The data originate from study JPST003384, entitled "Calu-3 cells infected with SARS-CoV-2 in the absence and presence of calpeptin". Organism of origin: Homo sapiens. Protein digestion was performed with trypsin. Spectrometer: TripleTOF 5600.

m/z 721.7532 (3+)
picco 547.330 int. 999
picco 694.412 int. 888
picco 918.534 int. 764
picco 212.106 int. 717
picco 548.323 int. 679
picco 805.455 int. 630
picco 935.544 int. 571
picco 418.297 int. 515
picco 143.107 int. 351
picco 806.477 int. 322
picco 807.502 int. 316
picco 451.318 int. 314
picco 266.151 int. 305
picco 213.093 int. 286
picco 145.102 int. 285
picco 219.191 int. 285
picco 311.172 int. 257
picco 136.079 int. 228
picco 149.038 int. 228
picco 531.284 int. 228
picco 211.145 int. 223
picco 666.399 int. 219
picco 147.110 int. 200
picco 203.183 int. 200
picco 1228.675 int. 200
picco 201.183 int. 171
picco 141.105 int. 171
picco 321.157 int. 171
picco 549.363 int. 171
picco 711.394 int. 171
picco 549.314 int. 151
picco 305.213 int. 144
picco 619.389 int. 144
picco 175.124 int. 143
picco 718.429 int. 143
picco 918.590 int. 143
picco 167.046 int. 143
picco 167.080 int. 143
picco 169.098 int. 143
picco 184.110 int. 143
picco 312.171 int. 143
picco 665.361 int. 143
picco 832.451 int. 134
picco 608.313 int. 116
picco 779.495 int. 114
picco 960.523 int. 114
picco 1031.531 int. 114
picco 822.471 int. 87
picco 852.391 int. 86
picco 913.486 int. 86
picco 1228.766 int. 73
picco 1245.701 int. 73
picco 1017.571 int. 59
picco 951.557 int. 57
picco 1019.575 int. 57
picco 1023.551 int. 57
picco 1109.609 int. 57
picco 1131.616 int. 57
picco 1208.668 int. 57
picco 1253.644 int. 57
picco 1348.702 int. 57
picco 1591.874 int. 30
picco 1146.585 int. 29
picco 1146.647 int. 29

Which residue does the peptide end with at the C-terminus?
R, arginine.

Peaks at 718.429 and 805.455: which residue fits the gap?
The interval measures 87.026 and matches serine (S), residue mass 87.032.

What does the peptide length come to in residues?
16 amino acid residues.

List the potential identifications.
[iTRAQ8plex]-LEFIQPNVISGIPIYR
P(correct): 99%

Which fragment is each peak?
211.145  IP internal
266.151  y4-NH3++
305.213  intact tag
311.172  PNV internal
321.157  y2-NH3
418.297  b1
531.284  y4-NH3
547.330  b2
548.323  y4
694.412  b3
718.429  y6
779.495  a4
805.455  y7
807.502  b4
918.534  y8
935.544  b5
1146.647  b7
1228.675  b8-NH3
1245.701  b8

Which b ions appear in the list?
b1, b2, b3, b4, b5, b7 and b8.